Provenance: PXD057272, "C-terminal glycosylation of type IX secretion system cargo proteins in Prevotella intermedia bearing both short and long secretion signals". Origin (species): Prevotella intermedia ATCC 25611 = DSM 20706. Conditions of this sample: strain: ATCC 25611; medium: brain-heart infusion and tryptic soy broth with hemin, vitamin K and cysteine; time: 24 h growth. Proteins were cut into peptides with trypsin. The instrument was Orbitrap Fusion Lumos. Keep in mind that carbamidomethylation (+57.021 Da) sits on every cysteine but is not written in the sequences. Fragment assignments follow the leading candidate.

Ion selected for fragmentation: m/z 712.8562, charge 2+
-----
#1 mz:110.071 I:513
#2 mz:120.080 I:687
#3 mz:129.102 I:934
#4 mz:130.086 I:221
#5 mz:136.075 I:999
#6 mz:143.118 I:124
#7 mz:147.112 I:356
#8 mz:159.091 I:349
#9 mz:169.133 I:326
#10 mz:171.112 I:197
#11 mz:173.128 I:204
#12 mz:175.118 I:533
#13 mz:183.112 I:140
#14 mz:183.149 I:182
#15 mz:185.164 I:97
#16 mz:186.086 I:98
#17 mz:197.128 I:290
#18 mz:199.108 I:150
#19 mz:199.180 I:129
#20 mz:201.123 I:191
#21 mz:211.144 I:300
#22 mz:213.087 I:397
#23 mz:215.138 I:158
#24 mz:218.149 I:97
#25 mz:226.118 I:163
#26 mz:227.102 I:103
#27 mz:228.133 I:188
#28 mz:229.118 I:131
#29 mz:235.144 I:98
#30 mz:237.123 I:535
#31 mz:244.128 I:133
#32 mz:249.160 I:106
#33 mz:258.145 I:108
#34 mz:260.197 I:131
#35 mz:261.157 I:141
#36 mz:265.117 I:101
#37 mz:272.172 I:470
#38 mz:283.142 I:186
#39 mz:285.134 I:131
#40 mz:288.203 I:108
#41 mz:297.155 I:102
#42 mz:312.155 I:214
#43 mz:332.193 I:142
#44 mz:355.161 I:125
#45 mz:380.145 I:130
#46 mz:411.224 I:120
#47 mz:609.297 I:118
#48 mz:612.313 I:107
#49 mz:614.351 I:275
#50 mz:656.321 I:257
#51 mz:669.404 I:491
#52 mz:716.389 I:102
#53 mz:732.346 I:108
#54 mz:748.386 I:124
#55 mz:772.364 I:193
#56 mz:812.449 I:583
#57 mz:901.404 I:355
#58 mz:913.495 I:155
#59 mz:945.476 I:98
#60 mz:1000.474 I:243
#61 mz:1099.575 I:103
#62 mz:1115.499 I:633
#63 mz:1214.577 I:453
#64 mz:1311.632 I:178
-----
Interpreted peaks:
175.118	y(1)
609.297	y(5)
772.364	y(6)
901.404	y(7)
1000.474	y(8)
1115.499	y(9)
1214.577	y(10)
1311.632	y(11)
656.321	y(11) 2+
211.144	b(2)
183.149	a(2)
312.155	internal PVD
411.224	internal PVDV
120.080	imm. F
136.075	imm. Y
Proposed peptides:
1. IPVDVEYASEFR	0.99
Modifications: none
Matched intensity: 34%
Backbone bonds with an ion: 8 of 11
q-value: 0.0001
Source protein: Glutamine--fructose-6-phosphate aminotransferase [isomerizing] (glmS, A0A1P8JKJ2)
Residues: 327-338
Neutral mass: 1423.698 Da
Order not shown by the fragments: A8-F11